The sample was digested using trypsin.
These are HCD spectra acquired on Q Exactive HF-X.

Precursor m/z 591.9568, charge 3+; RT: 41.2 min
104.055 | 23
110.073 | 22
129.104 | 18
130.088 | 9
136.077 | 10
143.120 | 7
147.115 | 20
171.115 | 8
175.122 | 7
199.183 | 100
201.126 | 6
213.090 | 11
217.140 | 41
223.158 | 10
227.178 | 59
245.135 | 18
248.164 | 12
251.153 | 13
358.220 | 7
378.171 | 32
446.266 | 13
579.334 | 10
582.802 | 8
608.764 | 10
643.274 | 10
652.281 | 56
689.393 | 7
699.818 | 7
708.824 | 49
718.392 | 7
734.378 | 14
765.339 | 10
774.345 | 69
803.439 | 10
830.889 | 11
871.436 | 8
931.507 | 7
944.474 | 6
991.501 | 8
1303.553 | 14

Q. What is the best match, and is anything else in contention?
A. LLMLSDDDHSNSPTTK (99%)

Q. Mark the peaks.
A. a2+ 199.183, y14++ 774.345, b2+ 227.178, y12++ 652.281, y13++ 708.824, LM-CO internal 217.140, M immonium 104.055, H immonium 110.073, y1+ 147.115, y1-H2O+ 129.104, LM internal 245.135, y7+ 734.378, y12+ 1303.553, y4+ 446.266, y2+ 248.164, y15++ 830.889, y11++ 608.764, y14-H2O++ 765.339, y12-H2O++ 643.274, y1-NH3+ 130.088, y8+ 871.436, y13-H2O++ 699.818, b3+ 358.220, LS internal 201.126

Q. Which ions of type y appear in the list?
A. y1, y2, y4, y7, y8, y11, y12, y13, y14 and y15.

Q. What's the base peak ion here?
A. m/z: 199.183 | Ion: a2+ | Description: the first 2 residues (LL), charge 1+, minus CO